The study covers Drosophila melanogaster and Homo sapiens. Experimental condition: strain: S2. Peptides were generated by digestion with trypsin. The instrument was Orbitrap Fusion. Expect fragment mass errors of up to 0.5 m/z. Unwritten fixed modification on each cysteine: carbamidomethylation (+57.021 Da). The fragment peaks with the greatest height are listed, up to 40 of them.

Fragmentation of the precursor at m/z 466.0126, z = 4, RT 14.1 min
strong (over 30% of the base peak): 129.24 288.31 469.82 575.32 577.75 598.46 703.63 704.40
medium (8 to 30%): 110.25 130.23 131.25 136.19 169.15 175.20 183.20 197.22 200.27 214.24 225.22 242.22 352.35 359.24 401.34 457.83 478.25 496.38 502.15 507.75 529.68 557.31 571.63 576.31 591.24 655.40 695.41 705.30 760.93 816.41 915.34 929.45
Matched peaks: 110.25 (imm(H)), 175.20 (y1), 214.24 (a2), 225.22 (b2-NH3), 242.22 (b2), 288.31 (y5²⁺), 352.35 (y6²⁺), 359.24 (y3-H2O), 457.83 (b8-H2O²⁺), 469.82 (y12³⁺), 478.25 (y4), 507.75 (y13³⁺), 529.68 (y9²⁺ or b14³⁺), 557.31 (y5-H2O or b15-H2O³⁺), 575.32 (y5), 576.31 (y5 13C), 598.46 (y10²⁺), 655.40 (y11²⁺), 703.63 (y6 or y12²⁺), 760.93 (y13²⁺), 816.41 (y7), 929.45 (y8)
Match: IQVNPNHEIIKPTTTR - 0.99
PTMs: none; Molecular formula: C81H137N25O25; Error: -0.2 ppm; Share of listed intensity explained: 59%; Bonds covered: 11 of 15; Protein: DnaJ protein homolog 1 (DnaJ-1, Q24133); Organism: Drosophila melanogaster; Measured neutral mass: 1860.021 Da